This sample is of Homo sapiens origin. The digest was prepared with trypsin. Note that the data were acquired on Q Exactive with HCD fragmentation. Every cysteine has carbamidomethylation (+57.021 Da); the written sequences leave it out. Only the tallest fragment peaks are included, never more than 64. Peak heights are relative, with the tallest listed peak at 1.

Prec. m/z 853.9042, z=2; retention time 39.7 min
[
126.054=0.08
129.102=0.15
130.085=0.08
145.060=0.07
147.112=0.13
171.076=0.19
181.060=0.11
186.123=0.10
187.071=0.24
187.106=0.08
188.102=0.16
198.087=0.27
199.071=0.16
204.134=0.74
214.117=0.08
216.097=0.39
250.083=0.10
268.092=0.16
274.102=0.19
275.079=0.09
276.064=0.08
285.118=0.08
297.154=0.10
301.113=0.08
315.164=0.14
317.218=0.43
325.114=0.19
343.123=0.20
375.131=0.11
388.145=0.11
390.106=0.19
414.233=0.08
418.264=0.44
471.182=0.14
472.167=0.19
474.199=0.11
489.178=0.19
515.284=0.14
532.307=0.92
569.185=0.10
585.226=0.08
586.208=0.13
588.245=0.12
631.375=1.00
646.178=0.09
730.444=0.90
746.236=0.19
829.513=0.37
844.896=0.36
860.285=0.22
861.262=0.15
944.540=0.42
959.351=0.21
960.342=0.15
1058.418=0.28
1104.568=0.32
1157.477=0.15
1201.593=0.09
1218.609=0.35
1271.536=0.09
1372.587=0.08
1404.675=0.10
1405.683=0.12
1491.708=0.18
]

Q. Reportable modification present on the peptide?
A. Negative.

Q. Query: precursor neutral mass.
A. It is 1705.794 Da, since (m/z − 1.00728) × 2 gives that value.

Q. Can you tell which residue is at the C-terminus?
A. Lysine (K)

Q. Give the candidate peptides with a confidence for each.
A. QSSGENCDVVVNTLGK
ID confidence: confident, 99%
Could also be: none in contention

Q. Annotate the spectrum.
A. y1 (147.112); y2 (204.134); y3 (317.218); y4 (418.264); y5 (532.307); y6 (631.375); y7 (730.444); y8 (829.513); y9 (944.540); y10 (1104.568); y11 (1218.609); y13 (1404.675); y14 (1491.708); b2 (216.097); y1-H2O (129.102); y1-NH3 (130.085); y2-H2O (186.123); y2-NH3 (187.106); y5-NH3 (515.284); y11-NH3 (1201.593); b2-H2O (198.087); b2-NH3 (199.071); b3-H2O (285.118); b4-NH3 (343.123); b5-H2O (471.182); b5-NH3 (472.167); b6-H2O (585.226); b6-NH3 (586.208); b7-NH3 (746.236); b8-H2O (860.285); b8-NH3 (861.262); b9-H2O (959.351); b9-NH3 (960.342); b10-H2O (1058.418); b11-H2O (1157.477); b12-H2O (1271.536); b13-H2O (1372.587); a2 (188.102); parent-H2O(2+) (844.896); internal SG (145.060); internal GE (187.071); internal VN (214.117); internal SGE (274.102); internal NC (275.079); internal CD (276.064); internal VNT-H2O (297.154); internal GEN (301.113); internal VNT (315.164); internal CDV (375.131); internal SGEN (388.145); internal NCD (390.106); internal VVNT (414.233); internal CDVV (474.199); internal NCDV (489.178); y13 M+1 (1405.683)